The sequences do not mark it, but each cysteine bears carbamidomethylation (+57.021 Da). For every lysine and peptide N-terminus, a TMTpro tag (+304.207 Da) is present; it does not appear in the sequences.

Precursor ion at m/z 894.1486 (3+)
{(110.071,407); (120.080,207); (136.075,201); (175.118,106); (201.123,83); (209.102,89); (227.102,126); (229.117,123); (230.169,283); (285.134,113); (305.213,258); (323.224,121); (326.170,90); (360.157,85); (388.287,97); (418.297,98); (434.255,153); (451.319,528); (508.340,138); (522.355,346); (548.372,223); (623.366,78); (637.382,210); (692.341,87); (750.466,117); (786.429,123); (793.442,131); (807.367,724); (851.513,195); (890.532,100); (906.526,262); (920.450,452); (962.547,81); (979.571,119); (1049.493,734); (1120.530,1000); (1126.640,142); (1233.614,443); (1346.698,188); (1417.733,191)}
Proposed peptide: EEEDLEALIAHFQTLDAK (very high)
Modifications: only the fixed ones
Theoretical neutral mass: 2679.4253 Da
Bonds covered: 16 of 17
From protein: Kelch domain-containing protein 4 (Klhdc4, Q921I2)
Species: Mus musculus
Order not fixed by the main ion series: none
Peak labels:
- 110.071: imm(H)
- 120.080: imm(F)
- 201.123: DL-CO internal
- 209.102: AH internal
- 229.117: DL internal
- 285.134: HF internal
- 305.213: cleaved tag
- 434.255: b1
- 451.319: y1
- 522.355: y2
- 637.382: y3
- 692.341: b3
- 750.466: y4
- 807.367: b4
- 851.513: y5
- 920.450: b5
- 962.547: y6-NH3
- 979.571: y6
- 1049.493: b6
- 1120.530: b7
- 1126.640: y7
- 1233.614: b8
- 1346.698: b9
- 1417.733: b10

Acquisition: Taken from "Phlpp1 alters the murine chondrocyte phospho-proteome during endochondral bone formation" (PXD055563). Sample source (organism): Mus musculus. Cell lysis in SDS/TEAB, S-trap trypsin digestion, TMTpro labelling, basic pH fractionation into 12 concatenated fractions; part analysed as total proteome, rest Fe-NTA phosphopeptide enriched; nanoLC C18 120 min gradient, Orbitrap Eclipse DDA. Sample details: material: chondrocytes; extract: total protein (unenriched); fraction: 11. Digested with trypsin.